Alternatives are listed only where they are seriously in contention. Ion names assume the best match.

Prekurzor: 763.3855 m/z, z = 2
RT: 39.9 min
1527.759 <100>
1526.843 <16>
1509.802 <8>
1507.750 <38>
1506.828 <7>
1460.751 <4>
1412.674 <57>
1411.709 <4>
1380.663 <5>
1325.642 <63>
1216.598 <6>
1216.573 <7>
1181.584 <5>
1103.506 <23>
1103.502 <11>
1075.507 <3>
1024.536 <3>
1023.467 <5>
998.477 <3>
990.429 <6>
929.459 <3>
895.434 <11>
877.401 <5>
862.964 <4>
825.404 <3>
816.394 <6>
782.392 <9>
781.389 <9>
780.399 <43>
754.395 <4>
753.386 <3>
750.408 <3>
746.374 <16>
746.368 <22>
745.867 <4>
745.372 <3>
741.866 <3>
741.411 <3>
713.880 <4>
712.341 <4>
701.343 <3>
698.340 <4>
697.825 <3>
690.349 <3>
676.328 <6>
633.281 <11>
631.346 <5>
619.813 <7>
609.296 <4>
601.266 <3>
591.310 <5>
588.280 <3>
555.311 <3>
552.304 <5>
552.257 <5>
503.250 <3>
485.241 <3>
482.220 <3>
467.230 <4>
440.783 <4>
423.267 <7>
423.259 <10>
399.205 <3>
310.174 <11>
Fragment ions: 310.174: y2; 423.259: y3; 552.304: y4; 780.399: y6; 895.434: y7; 1181.584: y10; 619.813: y11^2+; 1325.642: y12; 1412.674: y13; 503.250: b6; 631.346: b7; 746.368: b8; 1103.502: b11; 552.257: b11^2+; 1216.598: b12; 877.401: y7-H2O; 697.825: y13-H2O^2+; 698.340: y13-NH3^2+; 485.241: b6-H2O; 825.404: b9-H2O; 1075.507: a11
First choice: LSSGGTKDPMELYK
ID confidence: near certain, 99%
Modifications: none; Chemical formula: C66H108N16O23S; Error: +4.6 ppm; Cleavages seen: 10 of 13; Precursor neutral mass: 1524.756 Da; Cleavage: one end was not made by the enzyme; Order taken from the database: G5-T6, P9-M10, Y13-K14

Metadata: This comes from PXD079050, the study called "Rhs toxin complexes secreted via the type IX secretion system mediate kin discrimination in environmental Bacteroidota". The origin of the sample is Chryseobacterium nematophagum. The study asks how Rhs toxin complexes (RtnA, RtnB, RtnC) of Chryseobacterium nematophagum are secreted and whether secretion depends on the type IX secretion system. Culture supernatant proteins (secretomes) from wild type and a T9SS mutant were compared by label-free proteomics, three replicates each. Sample details: material: culture supernatant (secreted proteins); time: overnight culture; extract: TCA precipitation. Digestion: trypsin. Acquisition instrument: timsTOF HT.